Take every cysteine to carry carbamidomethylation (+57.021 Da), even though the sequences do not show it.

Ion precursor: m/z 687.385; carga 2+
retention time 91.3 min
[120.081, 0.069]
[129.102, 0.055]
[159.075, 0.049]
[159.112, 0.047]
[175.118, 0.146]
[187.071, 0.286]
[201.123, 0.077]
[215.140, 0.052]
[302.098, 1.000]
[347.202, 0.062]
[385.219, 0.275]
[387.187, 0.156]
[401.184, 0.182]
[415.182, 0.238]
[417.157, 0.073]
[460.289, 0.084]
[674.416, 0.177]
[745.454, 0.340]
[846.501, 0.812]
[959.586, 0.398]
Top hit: ADDLLTATLLTAR
ID confidence: 0.99
Other contenders: none found
PTMs: none | Cleavages seen: 9 of 12 | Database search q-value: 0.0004 | Observed mass: 1372.755 Da | Residues whose order the peaks leave open: A1-D2, T8-L9, T11-A12
Assigned peaks: {"a2": 159.075, "y1": 175.118, "b2": 187.071, "internal LT": 215.140, "b3": 302.098, "y3": 347.202, "a4": 387.187, "b4": 415.182, "y4": 460.289, "y6": 674.416, "y7": 745.454, "y8": 846.501, "y9": 959.586}

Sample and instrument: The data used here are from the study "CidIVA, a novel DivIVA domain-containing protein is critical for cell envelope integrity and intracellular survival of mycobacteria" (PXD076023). Conditions of this sample: organism: Mycobacterium smegmatis; material: cell lysate immunoprecipitate; treatment: anti-FLAG pull-down; time: 12 h growth. Proteins were cut into peptides with trypsin. MS instrument: orbitrap | fragmentation: HCD.